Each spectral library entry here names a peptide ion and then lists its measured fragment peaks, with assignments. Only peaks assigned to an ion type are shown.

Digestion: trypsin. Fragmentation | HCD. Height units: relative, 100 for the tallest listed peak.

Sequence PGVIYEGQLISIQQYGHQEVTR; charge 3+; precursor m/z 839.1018
127.087 10 a(2)
136.076 12 immonium Y
155.082 97 b(2)
175.119 11 y(1)
186.088 11 int. GQ
226.156 15 a(3)
254.150 100 b(3)
276.167 8 y(2)
293.114 7 int. YE
297.120 6 int. EGQ-H2O
299.172 11 int. GQL
315.131 9 int. EGQ
339.240 27 a(4)
367.235 25 b(4)
375.236 7 y(3)
428.216 7 int. EGQL
478.194 7 int. YEGQ
502.305 9 a(5)
504.280 8 y(4)
530.300 8 b(5)
614.794 7 y(10)-NH3 2+
632.340 13 y(5)
659.343 9 b(6)
723.364 11 y(12) 2+
769.399 8 y(6)
779.906 7 y(13) 2+
826.420 24 y(7)
836.448 5 y(14) 2+
844.424 8 b(8)
928.989 10 y(16) 2+
957.508 7 b(9)
989.484 17 y(8)
993.510 6 y(17) 2+
1075.049 11 y(18) 2+
1117.543 12 y(9)
1245.603 16 y(10)
1445.720 19 y(12)
1558.804 6 y(13)
Assignment confidence: 0.99

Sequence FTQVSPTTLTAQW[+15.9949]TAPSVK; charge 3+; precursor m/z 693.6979
120.081 81 immonium F
129.102 31 y(1)-H2O
130.086 17 y(1)-NH3
147.113 34 y(1)
185.093 13 int. SP
200.103 12 int. AQ
215.139 12 int. TL
221.129 31 a(2)
230.113 11 int. TQ
231.115 15 b(2)-H2O
242.150 12 y(5)-H2O 2+
249.124 16 b(2)
359.171 19 b(3)-H2O
377.182 21 b(3)
430.267 100 y(4)
476.251 14 b(4)
501.306 30 y(5)
563.282 16 b(5)
602.352 45 y(6)
786.417 12 y(7)-H2O
804.427 45 y(7)
844.427 14 b(8)-H2O
862.434 14 b(8)
915.461 26 y(8)-NH3
932.485 29 y(8)
1003.520 28 y(9)
1104.568 27 y(10)
Assignment confidence: 0.90